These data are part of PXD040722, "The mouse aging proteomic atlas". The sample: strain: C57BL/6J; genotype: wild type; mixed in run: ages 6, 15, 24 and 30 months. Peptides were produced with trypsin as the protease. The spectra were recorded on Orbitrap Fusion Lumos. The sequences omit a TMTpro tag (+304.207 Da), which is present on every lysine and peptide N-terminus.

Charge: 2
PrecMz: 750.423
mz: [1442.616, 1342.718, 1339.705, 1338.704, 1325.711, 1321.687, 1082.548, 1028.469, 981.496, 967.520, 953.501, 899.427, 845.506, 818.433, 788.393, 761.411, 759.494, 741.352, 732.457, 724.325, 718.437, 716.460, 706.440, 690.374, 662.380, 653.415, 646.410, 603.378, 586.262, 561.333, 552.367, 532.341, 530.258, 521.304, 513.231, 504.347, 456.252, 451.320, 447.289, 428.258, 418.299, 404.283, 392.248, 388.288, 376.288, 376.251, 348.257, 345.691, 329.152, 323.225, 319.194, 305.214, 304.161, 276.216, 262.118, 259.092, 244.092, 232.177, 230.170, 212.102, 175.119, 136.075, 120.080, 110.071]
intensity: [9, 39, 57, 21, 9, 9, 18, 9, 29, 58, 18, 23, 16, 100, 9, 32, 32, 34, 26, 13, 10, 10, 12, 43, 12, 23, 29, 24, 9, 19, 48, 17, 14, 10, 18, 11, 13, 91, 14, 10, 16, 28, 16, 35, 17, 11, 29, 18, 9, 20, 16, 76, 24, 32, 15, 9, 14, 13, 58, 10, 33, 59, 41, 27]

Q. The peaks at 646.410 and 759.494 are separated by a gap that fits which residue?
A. A gap of 113.084 fits leucine or isoleucine (L/I), residue mass 113.084.

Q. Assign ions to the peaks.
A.
175.119	y1
304.161	y2
530.258	y4
741.352	y6
967.520	y8
1082.548	y9
418.299	b1
646.410	b3
759.494	b4
513.231	y4-NH3
724.325	y6-NH3
305.214	tag ion

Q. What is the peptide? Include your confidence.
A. IDIIPNPQ[+0.9840]ER
Reliability: 95%